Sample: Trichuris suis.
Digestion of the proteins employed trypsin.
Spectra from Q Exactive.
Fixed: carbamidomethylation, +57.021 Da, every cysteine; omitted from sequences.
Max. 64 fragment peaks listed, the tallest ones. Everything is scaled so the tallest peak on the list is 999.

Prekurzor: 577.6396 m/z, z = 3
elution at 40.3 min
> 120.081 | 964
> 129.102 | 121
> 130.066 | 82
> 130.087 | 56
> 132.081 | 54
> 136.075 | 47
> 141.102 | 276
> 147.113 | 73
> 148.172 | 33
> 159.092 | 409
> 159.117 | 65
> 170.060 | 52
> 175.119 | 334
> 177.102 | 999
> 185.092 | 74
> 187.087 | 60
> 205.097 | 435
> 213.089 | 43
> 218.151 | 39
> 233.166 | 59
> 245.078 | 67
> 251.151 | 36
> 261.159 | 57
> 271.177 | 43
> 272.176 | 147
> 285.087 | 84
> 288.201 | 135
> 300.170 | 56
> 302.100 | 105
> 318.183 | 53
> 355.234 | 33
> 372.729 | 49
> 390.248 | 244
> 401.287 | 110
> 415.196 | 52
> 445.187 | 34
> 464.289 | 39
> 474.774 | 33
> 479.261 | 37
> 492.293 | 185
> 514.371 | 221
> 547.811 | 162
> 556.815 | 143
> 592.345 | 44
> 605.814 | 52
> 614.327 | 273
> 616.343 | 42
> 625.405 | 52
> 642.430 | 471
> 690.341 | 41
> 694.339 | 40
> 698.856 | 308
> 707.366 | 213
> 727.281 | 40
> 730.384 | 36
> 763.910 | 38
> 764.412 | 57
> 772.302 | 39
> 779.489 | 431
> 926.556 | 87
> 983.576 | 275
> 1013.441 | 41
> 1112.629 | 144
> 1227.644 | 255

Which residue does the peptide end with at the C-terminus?
That is arginine (R).

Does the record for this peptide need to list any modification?
No reportable modification.

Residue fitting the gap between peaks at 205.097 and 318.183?
It works out to 113.086, which fits leucine or isoleucine (L/I) (residue mass 113.084).

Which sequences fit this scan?
#1 GFLWDEGFHQLLLR (very strong)

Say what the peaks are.
120.081: imm(F), 159.092: imm(W), 175.119: y1, 177.102: a2, 187.087: b2-18, 205.097: b2, 233.166: internal FL-28, 245.078: internal DE, 261.159: internal FL, 271.177: y2-17, 288.201: y2, 300.170: b3-18, 302.100: internal DEG, 318.183: b3, 355.234: internal QLL, 390.248: y6(2+), 401.287: y3, 415.196: internal LWD, 492.293: y8(2+), 514.371: y4, 547.811: y9-18(2+), 556.815: y9(2+), 605.814: y10-17(2+), 614.327: y10(2+), 625.405: y5-17, 642.430: y5, 698.856: y11-17(2+), 707.366: y11(2+), 763.910: y12(2+), 764.412: y12(2+) 13C, 779.489: y6, 926.556: y7, 983.576: y8, 1112.629: y9, 1227.644: y10

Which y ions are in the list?
y1, y2, y3, y4, y5, y6, y7, y8, y9, y10, y11 and y12.

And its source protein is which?
Mannosyl-oligosaccharide glucosidase (M513_11612, A0A085LRC2), residues 505 to 518 (other genes whose proteins hold it: 1).

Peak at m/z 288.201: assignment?
It is y2 at m/z 288.201: the last 2 residues (LR), charge 1+.

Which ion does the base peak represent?
The peak at m/z 177.102 is a2: the first 2 residues (GF), charge 1+, minus CO.